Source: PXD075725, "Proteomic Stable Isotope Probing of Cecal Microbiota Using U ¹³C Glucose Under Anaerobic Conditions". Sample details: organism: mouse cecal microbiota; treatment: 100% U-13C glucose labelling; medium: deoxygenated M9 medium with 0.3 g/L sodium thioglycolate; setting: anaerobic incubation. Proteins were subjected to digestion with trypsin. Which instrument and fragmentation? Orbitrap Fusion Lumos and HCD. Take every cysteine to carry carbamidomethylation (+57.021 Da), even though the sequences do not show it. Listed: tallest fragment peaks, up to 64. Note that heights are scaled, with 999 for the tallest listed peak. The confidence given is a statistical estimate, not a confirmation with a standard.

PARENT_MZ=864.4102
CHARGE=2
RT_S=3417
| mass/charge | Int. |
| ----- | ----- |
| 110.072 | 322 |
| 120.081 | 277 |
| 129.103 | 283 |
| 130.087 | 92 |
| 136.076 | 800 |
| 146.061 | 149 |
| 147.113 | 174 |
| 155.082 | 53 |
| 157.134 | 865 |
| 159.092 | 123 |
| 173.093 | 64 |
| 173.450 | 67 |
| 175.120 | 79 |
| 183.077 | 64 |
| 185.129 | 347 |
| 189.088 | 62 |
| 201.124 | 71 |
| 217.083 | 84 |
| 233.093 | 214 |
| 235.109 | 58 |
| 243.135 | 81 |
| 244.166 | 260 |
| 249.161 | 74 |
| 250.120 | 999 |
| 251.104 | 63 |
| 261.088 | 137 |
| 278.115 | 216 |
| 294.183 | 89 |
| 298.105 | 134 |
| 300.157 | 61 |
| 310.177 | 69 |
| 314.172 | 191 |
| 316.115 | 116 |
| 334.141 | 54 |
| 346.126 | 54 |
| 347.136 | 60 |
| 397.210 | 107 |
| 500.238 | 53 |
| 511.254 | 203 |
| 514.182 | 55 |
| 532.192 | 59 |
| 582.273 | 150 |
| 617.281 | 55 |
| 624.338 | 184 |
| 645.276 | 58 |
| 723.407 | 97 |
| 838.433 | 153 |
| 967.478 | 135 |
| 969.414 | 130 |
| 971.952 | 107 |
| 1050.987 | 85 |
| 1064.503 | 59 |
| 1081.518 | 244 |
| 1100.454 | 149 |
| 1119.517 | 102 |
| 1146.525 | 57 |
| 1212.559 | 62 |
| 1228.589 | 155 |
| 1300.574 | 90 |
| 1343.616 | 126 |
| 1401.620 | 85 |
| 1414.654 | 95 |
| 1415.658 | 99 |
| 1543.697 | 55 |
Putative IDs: {"AIEADFNEDVLNSYK": "firm, 99%"}
Modifications: none; Calculated monoisotopic mass: 1726.8050 Da; Error: +0.5 ppm; Intensity explained: 57%; Bond coverage: 13 of 14; Precursor neutral mass: 1726.806 Da
Fragment assignments: immonium F = 120.081, y1-H2O = 129.103, y1-NH3 = 130.087, immonium Y = 136.076, y1 = 147.113, a2 = 157.134, b2 = 185.129, int. SY-H2O = 233.093, int. IE = 243.135, int. SY = 251.104, int. EAD-H2O = 298.105, y2 = 310.177, b3 = 314.172, int. EAD = 316.115, int. ADF = 334.141, y3 = 397.210, b5 = 500.238, y4 = 511.254, y5 = 624.338, y6 = 723.407, y7 = 838.433, y8 = 967.478, y9-NH3 = 1064.503, y9 = 1081.518, y10 = 1228.589, y11 = 1343.616, b13-NH3 = 1401.620, y12 = 1414.654, y12 isotope = 1415.658, y13 = 1543.697